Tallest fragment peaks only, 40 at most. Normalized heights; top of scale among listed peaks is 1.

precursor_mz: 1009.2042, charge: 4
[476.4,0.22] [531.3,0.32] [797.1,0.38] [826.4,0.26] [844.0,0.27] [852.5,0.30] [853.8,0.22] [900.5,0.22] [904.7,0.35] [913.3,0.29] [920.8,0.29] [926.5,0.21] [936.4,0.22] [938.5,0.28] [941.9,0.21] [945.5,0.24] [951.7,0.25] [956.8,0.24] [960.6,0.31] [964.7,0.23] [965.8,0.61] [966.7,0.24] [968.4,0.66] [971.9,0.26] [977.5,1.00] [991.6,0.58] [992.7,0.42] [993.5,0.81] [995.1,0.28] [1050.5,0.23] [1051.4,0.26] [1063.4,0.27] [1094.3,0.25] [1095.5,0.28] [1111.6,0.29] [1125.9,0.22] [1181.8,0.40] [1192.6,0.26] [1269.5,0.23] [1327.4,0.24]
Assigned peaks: y4 476.4; y7 852.5; y8 965.8; y15^2 844.0; y17^2 964.7; y19^2 1050.5; b5 531.3; b9 991.6; b18^2 968.4; y9-17 1111.6; y8 iso1 966.7; b9 iso1 992.7
Peptide candidates:
1. (fo)-DC(cam)AGVILYAAEC(cam)ATQVALDGIQC(cam)LGGNGYINDFPM(ox)GR, probability 0.35
Precursor neutral mass: 4032.788 Da

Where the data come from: Biological source: Mus musculus. Protein cleavage by trypsin. The fragmentation method was CID. Fragment tolerance: 0.5 m/z.